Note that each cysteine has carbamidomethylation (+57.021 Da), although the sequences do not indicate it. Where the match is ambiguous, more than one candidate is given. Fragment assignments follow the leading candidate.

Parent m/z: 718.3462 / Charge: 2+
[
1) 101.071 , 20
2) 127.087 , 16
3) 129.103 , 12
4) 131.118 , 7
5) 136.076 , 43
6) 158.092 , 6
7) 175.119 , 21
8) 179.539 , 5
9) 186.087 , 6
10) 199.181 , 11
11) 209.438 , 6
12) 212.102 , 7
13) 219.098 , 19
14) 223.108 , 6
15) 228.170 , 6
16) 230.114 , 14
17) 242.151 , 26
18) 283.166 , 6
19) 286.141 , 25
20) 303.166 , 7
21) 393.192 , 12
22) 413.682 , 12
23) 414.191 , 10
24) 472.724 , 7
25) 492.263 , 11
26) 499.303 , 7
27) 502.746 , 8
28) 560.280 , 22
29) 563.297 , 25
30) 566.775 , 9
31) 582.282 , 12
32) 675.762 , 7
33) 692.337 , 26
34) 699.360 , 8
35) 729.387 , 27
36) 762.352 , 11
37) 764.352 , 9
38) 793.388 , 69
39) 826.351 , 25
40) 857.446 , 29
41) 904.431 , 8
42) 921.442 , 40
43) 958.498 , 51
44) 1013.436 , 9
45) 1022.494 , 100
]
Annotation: 101.071 is Imm-Q, 158.092 is y1-NH3, 175.119 is y1, 212.102 is internal QT-H2O, 230.114 is internal QT, 242.151 is internal IQ, 286.141 is b3, 393.192 is y3, 414.191 is b4, 492.263 is y4, 499.303 is y5-CH4SO, 502.746 is y9-H2O²⁺, 563.297 is y5, 566.775 is y10-H2O²⁺, 692.337 is y6, 729.387 is y7-CH4SO, 793.388 is y7, 857.446 is y8-CH4SO, 904.431 is y8-NH3, 921.442 is y8, 958.498 is y9-CH4SO, 1022.494 is y9
Best match: GDIQTQTEAVM(ox)AR, confident
Modifications: oxidation on M11; Molecular formula: C57H98N18O23S; Theoretical neutral mass: 1434.6773 Da; Precursor error: +0.4 ppm; Bonds covered: 9 of 12; Precursor neutral mass: 1434.678 Da

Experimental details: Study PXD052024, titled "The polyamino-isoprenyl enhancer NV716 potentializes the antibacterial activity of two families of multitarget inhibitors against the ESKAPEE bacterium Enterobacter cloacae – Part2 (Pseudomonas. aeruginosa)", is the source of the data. Biological source: Pseudomonas aeruginosa BWHPSA046. The sample: strain: PAO1; material: total cell lysate; extract: streptavidin enrichment of desthiobiotin-clicked proteins. Digestion was done with trypsin. The instrument was Q Exactive Plus. Fragment peaks have been charge-reduced to 1+ wherever their charge could be determined.